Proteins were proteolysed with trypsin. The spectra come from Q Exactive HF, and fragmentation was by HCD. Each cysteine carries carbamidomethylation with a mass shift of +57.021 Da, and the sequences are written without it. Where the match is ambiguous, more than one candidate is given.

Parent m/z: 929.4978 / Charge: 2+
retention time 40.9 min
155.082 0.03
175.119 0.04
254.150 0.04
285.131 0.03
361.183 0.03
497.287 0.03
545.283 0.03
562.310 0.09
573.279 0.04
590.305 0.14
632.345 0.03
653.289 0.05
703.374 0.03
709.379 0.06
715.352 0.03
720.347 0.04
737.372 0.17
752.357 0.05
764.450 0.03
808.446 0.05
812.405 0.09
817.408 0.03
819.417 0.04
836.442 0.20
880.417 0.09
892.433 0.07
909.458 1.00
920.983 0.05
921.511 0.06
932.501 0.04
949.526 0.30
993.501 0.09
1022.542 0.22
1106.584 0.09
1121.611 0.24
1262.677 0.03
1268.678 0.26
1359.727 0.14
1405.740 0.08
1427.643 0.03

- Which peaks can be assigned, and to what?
  715.352 is y5 | 812.405 is y6 +P | 909.458 is y7 +P | 1022.542 is y8 +I | 1121.611 is y9 +V | 1268.678 is y10 +F | 1405.740 is y11 +H | 703.374 is y11²⁺ | 808.446 is y13²⁺ +PL | 590.305 is b6 | 737.372 is b7 +F | 836.442 is b8 +V | 949.526 is b9 +I | 892.433 is y7-NH3 | 573.279 is b6-NH3 | 720.347 is b7-NH3 | 819.417 is b8-NH3 | 932.501 is b9-NH3 | 562.310 is a6 | 709.379 is a7 | 920.983 is p-NH3²⁺ | 155.082 is int(GP) | 497.287 is int(LHFV)

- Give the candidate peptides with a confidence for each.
  ANGPLHFVIPPPREWQ, almost certain, 99%

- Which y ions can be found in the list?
  y5, y6, y7, y8, y9, y10, y11 and y13.

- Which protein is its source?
  12S seed storage protein CRD (CRD, Q9ZWA9), residues 249 to 264 (shared; other genes: 2).

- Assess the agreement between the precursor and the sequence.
  A theoretical m/z of 929.4916 puts the error at +6.7 ppm.

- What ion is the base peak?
  Identity of m/z 909.458: y7 - the last 7 residues (PPPREWQ), charge 1+.